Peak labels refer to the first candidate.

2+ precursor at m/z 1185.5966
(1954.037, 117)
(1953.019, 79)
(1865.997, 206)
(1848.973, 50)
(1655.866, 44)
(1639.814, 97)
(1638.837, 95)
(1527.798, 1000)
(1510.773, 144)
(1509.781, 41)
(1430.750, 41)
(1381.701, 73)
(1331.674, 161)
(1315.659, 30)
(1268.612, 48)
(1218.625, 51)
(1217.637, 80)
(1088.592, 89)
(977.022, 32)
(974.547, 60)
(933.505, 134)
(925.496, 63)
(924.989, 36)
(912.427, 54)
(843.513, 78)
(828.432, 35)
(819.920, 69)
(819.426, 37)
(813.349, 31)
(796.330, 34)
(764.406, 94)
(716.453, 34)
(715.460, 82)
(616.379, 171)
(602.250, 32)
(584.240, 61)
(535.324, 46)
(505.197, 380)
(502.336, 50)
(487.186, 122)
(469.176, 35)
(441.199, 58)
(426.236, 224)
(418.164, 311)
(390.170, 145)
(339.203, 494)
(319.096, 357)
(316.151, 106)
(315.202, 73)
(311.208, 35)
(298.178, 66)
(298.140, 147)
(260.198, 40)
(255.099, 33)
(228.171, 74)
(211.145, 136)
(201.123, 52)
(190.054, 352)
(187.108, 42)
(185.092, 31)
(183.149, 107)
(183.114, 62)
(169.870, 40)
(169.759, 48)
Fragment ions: 260.198: y2 | 502.336: y3 | 616.379: y4 | 843.513: y6 | 974.547: y7 | 1088.592: y8 | 1217.637: y9 | 1331.674: y10 | 1430.750: y11 | 1527.798: y12 | 764.406: y12^2+ | 1655.866: y13 | 828.432: y13^2+ | 1865.997: y15 | 933.505: y15^2+ | 1953.019: y16 | 977.022: y16^2+ | 190.054: b1 | 319.096: b2 | 418.164: b3 | 505.197: b4 | 602.250: b5 | 1509.781: y12-H2O | 1510.773: y12-NH3 | 1638.837: y13-NH3 | 819.426: y13-H2O^2+ | 819.920: y13-NH3^2+ | 1848.973: y15-NH3 | 924.989: y15-NH3^2+ | 255.099: b2-CH4SO | 441.199: b4-CH4SO | 487.186: b4-H2O | 584.240: b5-H2O | 390.170: a3 | 183.149: internal-PL-CO | 185.092: internal-SP | 187.108: internal-VS | 211.145: internal-PL | 298.140: internal-EVS-H2O | 298.178: internal-SPL | 316.151: internal-EVS | 339.203: internal-PLQ | 426.236: internal-SPLQ | 535.324: internal-PLQPV | 925.496: y15-NH3^2+ isotope | 1954.037: y16 isotope
Peptide call: [Acetyl]-M[Oxidation]EVSPLQPVNENMQVNK[GG]IK - 99%
PTMs: acetylation on the N-terminus, oxidation on M1 and a diglycine remnant of ubiquitin on K17
Mass error: +2.8 ppm
Share of listed intensity explained: 87%
From protein: DNA topoisomerase 2-alpha (TOP2A, P11388)
Protein positions: 1-19

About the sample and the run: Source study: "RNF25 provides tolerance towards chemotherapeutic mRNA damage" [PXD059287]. Organism(s): Homo sapiens. The digestion used trypsin. Setup: Q Exactive Plus, HCD.